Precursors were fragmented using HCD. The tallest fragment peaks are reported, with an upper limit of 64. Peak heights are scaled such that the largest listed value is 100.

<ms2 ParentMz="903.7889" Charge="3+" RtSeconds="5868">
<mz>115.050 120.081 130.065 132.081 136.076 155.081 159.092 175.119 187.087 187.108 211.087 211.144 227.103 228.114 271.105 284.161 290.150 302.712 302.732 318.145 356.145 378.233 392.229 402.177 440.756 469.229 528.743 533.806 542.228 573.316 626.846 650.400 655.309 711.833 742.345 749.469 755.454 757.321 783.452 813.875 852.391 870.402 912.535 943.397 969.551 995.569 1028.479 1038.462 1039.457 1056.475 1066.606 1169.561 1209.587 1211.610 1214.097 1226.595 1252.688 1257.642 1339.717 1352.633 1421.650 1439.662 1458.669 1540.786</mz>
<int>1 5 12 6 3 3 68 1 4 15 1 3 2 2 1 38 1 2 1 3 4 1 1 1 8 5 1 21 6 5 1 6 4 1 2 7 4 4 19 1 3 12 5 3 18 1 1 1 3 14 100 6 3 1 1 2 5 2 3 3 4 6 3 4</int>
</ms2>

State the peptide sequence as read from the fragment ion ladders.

The precursor appears at m/z 903.7889 with charge 3+; its neutral mass is 2708.345 Da.

y-ion series, C-terminus onward, starting at 19.018 (water plus a proton):
y2 187.108: +168.090 = a mass that would fit A + P
y3 284.161: +97.053 = P
y? 650.400: +366.239 = a gap (residues unknown)
y? 749.469: +99.069 = V
y? 912.535: +163.066 = Y
y? 969.551: +57.016 = G
y? 1066.606: +97.055 = P
y? 1252.688: +186.082 = W
y? 1339.717: +87.029 = S
y? 1540.786: +201.069 = a mass that would fit N + S
From: last y ion; to: whole peptide (MH+); difference: 1168.57 = a gap (residues unknown)

b series, N-terminal end first, starting from the mass of a proton (1.007):
b2 211.144: +210.137 = a mass that would fit L/I + P
b4 469.229: +258.085 = possibly E + E
b5 655.309: +186.080 = W
b6 742.345: +87.036 = S
b7 870.402: +128.057 = Q
b8 1056.475: +186.073 = W
b9 1169.561: +113.086 = L/I
b10 1226.595: +57.034 = G

b 1226.595 plus y 1339.717 differs from the neutral mass plus two protons by 144.05 = a mass that would fit G + S

Combined: [gap 210.137][gap 258.085]WSQWLG[gap 144.05]SWPGYV[gap 366.239]P[gap 168.090]. These steps give only the mass of each gap. L = Leu or Ile.

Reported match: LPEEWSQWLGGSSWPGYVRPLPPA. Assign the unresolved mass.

210.137 = LP (calculated 210.137)
258.085 = EE (calculated 258.085)
144.05 = GS (calculated 144.053)
366.239 = RPL (calculated 366.238)
168.090 = PA (calculated 168.090)
Total: 2708.339 Da calculated, 2708.345 Da from the precursor.

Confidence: 99%
Identified fragments: 1066.606 -> y10, 159.092 -> imm(W), 284.161 -> y3, 533.806 -> y10²⁺, 969.551 -> y9, 187.108 -> y2, 1056.475 -> b8, 870.402 -> b7, 749.469 -> y7, 1439.662 -> b13-H2O, 1169.561 -> b9, 650.400 -> y6, 542.228 -> internal PEEW, 573.316 -> internal PGYVR, 1252.688 -> y11, 912.535 -> y8, 469.229 -> b4, 655.309 -> b5, 356.145 -> internal PEE, 757.321 -> internal PEEWSQ, 1540.786 -> y15, 1352.633 -> b12-H2O, 318.145 -> internal PGY, 211.144 -> b2, 136.076 -> imm(Y), 155.081 -> internal PG, 1039.457 -> b8-NH3, 1339.717 -> y12, 852.391 -> b7-H2O, 742.345 -> b6, 1226.595 -> b10, 227.103 -> internal PE, 115.050 -> internal GG, 626.846 -> y11²⁺, 1038.462 -> b8-H2O, 402.177 -> internal WSQ, 1028.479 -> a8